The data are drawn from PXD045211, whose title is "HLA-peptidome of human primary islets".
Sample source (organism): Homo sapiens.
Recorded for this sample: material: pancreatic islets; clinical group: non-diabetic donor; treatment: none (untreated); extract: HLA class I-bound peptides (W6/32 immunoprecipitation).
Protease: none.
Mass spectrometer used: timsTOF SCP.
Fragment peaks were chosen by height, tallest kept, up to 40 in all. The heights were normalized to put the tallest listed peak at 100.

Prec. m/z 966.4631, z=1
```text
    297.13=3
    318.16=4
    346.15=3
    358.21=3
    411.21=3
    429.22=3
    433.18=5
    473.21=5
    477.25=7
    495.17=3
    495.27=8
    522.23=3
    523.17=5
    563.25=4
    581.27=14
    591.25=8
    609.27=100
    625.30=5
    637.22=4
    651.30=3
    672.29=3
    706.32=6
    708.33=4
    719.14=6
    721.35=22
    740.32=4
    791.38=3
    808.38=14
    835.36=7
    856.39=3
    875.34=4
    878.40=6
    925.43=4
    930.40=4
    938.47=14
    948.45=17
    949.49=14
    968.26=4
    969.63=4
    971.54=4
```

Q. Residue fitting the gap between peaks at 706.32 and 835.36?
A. The interval measures 129.04 and matches glutamate (E), residue mass 129.04.

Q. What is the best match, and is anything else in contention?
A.
- ASSPEHPEL 0.99

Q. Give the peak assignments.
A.
ion	m/z
y4-H2O	477.25
a6	581.27
b6-H2O	591.25
b6	609.27
b7	706.32
y6	721.35
y7	808.38
b8	835.36
parent-H2O	948.45

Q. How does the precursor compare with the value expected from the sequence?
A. Error in ppm: +10.8 (calculated m/z 966.4527).